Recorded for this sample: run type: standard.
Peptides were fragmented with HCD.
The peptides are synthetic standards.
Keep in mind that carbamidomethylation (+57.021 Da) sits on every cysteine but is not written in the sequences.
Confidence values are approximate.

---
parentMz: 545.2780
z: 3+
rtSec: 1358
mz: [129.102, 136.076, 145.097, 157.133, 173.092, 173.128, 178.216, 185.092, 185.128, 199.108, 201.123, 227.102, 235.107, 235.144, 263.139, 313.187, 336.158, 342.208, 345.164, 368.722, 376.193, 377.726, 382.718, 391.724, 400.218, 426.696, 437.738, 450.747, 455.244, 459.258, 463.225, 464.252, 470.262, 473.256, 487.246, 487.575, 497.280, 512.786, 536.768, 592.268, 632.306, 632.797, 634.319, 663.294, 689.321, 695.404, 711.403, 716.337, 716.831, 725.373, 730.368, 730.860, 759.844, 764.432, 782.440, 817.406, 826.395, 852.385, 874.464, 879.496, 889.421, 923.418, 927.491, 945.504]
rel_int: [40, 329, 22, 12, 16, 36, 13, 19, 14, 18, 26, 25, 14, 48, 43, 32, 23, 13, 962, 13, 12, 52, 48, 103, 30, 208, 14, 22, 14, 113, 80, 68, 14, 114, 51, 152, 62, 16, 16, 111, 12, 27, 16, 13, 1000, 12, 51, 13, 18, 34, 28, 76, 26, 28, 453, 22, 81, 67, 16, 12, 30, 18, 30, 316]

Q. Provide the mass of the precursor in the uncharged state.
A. With 1.00728 as the proton mass, (m/z − 1.00728) × 3 = 1632.812 Da.

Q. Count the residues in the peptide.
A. A total of 15 residues.

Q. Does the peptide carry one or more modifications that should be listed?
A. None to report.

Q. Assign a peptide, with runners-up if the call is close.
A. SPSKPTLAYPESNSR
Reliability: very high

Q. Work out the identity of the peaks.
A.
ion	m/z
immonium Y	136.076
internal LA-CO	157.133
b2	185.092
internal LA	185.128
internal PT	199.108
internal PE	227.102
internal AY	235.107
internal PSK	313.187
y6-H2O++	336.158
y6++	345.164
y3	376.193
b8-H2O++	382.718
b8++	391.724
b4	400.218
y7++	426.696
y4	463.225
b9-H2O++	464.252
b9++	473.256
y5	592.268
y6	689.321
b7	711.403
y13++	725.373
b8-H2O	764.432
b8	782.440
y7	852.385
y8	923.418
b9-H2O	927.491
b9	945.504

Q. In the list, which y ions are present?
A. y3, y4, y5, y6, y7, y8 and y13.

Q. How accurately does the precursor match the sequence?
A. +0.9 ppm, based on a calculated m/z of 545.2775.